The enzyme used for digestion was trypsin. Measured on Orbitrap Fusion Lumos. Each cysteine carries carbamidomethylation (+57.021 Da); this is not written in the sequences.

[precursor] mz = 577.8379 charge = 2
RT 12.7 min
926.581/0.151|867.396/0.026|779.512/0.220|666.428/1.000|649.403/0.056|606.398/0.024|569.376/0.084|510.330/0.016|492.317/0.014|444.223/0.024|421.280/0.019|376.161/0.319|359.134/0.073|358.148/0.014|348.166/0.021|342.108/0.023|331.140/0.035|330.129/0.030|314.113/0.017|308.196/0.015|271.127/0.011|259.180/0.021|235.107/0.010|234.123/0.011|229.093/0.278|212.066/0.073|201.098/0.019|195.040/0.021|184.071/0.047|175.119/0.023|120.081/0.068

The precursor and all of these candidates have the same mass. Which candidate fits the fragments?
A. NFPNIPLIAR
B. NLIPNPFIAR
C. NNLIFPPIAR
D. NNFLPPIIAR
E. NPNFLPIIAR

D (NNFLPPIIAR). Counting the matched b and y ions gives 2 for A, 1 for B, 3 for C, 7 for D and 2 for E.

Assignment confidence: 99%
Ion assignments:
666.428 y6
376.161 b3
229.093 b2
779.512 y7
926.581 y8
569.376 y5
212.066 b2-NH3
359.134 b3-NH3
120.081 immonium F
649.403 y6-NH3
175.119 y1
348.166 a3
201.098 a2
421.280 int(LPPI)
308.196 int(LPP)
492.317 int(PPIIA)
358.148 b3-H2O